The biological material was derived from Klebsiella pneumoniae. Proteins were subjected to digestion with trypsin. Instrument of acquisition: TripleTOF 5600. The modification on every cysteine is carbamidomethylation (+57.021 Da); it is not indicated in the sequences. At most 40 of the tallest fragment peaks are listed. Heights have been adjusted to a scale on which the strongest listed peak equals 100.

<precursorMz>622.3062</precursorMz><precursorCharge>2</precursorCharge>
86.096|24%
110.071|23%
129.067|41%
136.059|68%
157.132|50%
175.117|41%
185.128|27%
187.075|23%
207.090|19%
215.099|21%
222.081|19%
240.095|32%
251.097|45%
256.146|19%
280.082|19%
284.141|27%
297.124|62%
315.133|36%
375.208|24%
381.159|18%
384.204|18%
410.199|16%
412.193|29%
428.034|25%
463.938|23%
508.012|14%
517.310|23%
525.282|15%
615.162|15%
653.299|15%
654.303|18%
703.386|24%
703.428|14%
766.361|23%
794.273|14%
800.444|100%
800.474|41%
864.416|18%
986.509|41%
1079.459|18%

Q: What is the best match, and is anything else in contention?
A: EQGEPWQTIR
Confidence: 99%

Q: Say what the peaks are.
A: y1 175.117, y4 517.310, y5 703.386, y6 800.444, y8 986.509, b3 315.133, b2-H2O 240.095, b3-H2O 297.124, Imm-L/I 86.096